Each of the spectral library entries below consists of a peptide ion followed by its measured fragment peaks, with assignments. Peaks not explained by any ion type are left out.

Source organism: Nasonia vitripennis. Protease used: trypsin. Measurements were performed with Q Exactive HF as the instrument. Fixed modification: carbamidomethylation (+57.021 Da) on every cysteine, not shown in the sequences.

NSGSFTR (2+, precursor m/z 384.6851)
ion 654.309: 6037 (y6)
ion 567.286: 6016 (y5)
ion 510.266: 2318 (y4)
ion 423.237: 1560 (y3)
ion 276.164: 2011 (y2)
ion 202.081: 3844 (b2)
ion 175.119: 10000 (y1)
ion 174.087: 4310 (a2)
ion 120.081: 7168 (immonium F)
ion 112.087: 1154 (immonium R-NH3)
ion 87.056: 5349 (a1)
ion 74.061: 3591 (immonium T)
ion 60.045: 2054 (immonium S)
Confidence: 99%

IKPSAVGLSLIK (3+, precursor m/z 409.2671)
ion 630.421: 3843 (y6)
ion 573.395: 627 (y5)
ion 497.307: 1008 (b5)
ion 480.282: 577 (b5-NH3)
ion 460.311: 2217 (y4)
ion 412.218: 2035 (internal PSAVG)
ion 373.276: 567 (y3)
ion 371.227: 844 (internal GLSL)
ion 260.196: 1545 (y2)
ion 258.144: 919 (internal SAV)
ion 256.127: 736 (internal PSA)
ion 242.185: 618 (b2)
ion 240.133: 1475 (internal SAV-H2O)
ion 147.112: 2028 (y1)
ion 130.086: 977 (y1-NH3)
ion 129.102: 3486 (y1-H2O)
ion 86.097: 10000 (immonium L/I)
Confidence: 99%

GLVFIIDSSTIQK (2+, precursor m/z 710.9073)
ion 1151.632: 4062 (y10)
ion 1004.569: 4426 (y9)
ion 891.479: 10000 (y8)
ion 778.401: 4614 (y7)
ion 760.376: 2335 (y7-H2O)
ion 663.369: 2969 (y6)
ion 576.331: 909 (y5)
ion 530.335: 1086 (b5)
ion 502.337: 1108 (a5)
ion 489.306: 1294 (y4)
ion 417.250: 3174 (b4)
ion 389.254: 1449 (a4)
ion 388.257: 1157 (y3)
ion 275.172: 1982 (y2)
ion 270.181: 8149 (b3)
ion 261.159: 1453 (internal FI)
ion 258.144: 1525 (y2-NH3)
ion 257.161: 922 (y2-H2O)
ion 247.144: 2144 (internal VF)
ion 233.165: 2891 (internal FI-CO)
ion 229.119: 1014 (internal ID)
ion 219.149: 1604 (internal VF-CO)
ion 215.139: 1239 (internal TI)
ion 201.124: 1764 (internal ID-CO)
ion 197.129: 841 (internal TI-H2O)
ion 171.113: 5088 (b2)
ion 147.113: 2235 (y1)
ion 143.118: 3120 (a2)
ion 130.086: 1277 (y1-NH3)
ion 129.102: 5020 (y1-H2O)
ion 120.081: 9268 (immonium F)
ion 101.071: 941 (immonium Q)
Confidence: 99%

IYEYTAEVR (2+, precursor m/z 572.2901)
ion 1030.477: 1580 (y8)
ion 867.417: 5552 (y7)
ion 849.406: 587 (y7-H2O)
ion 738.374: 3215 (y6)
ion 575.314: 1514 (y5)
ion 474.268: 918 (y4)
ion 406.195: 464 (b3)
ion 403.231: 213 (y3)
ion 293.112: 656 (internal YE)
ion 277.154: 2148 (b2)
ion 274.186: 1111 (y2)
ion 265.117: 724 (internal YT)
ion 249.159: 5957 (a2)
ion 229.118: 432 (internal EV)
ion 201.123: 479 (internal EV-CO)
ion 175.119: 1409 (y1)
ion 136.075: 10000 (immonium Y)
ion 102.055: 969 (immonium E)
ion 86.097: 7441 (immonium L/I)
ion 84.045: 654 (immonium E-H2O)
Confidence: 99%